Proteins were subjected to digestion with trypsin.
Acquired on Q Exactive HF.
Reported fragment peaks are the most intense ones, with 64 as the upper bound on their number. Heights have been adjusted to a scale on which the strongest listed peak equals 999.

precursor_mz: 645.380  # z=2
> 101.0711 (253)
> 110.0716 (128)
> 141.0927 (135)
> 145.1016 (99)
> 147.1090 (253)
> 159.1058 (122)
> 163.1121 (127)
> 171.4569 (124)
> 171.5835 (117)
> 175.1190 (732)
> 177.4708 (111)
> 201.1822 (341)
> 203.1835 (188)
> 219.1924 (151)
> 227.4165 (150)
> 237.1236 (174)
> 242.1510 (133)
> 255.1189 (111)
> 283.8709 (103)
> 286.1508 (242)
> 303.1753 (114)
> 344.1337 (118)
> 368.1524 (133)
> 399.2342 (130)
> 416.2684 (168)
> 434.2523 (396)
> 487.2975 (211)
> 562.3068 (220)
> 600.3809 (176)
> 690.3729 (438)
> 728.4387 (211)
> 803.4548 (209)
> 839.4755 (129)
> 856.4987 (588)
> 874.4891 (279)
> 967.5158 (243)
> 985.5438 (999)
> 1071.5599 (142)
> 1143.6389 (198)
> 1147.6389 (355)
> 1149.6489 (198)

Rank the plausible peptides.
(itraq8)-EQQLALQR - 90%

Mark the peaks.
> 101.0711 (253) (immonium Q)
> 110.0716 (128) (none)
> 141.0927 (135) (none)
> 145.1016 (99) (none)
> 147.1090 (253) (none)
> 159.1058 (122) (none)
> 163.1121 (127) (none)
> 171.4569 (124) (none)
> 171.5835 (117) (none)
> 175.1190 (732) (y1)
> 177.4708 (111) (none)
> 201.1822 (341) (none)
> 203.1835 (188) (none)
> 219.1924 (151) (none)
> 227.4165 (150) (none)
> 237.1236 (174) (none)
> 242.1510 (133) (internal QL)
> 255.1189 (111) (none)
> 283.8709 (103) (none)
> 286.1508 (242) (y2-NH3)
> 303.1753 (114) (y2)
> 344.1337 (118) (none)
> 368.1524 (133) (none)
> 399.2342 (130) (y3-NH3)
> 416.2684 (168) (y3)
> 434.2523 (396) (b1)
> 487.2975 (211) (y4)
> 562.3068 (220) (b2)
> 600.3809 (176) (y5)
> 690.3729 (438) (b3)
> 728.4387 (211) (y6)
> 803.4548 (209) (b4)
> 839.4755 (129) (y7-NH3)
> 856.4987 (588) (y7)
> 874.4891 (279) (b5)
> 967.5158 (243) (none)
> 985.5438 (999) (none)
> 1071.5599 (142) (none)
> 1143.6389 (198) (none)
> 1147.6389 (355) (none)
> 1149.6489 (198) (none)

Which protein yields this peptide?
Centrosomal protein 250 (CEP250, A0A452FXS8), residues 1500 to 1507 (not unique: other genes encoding it, 2).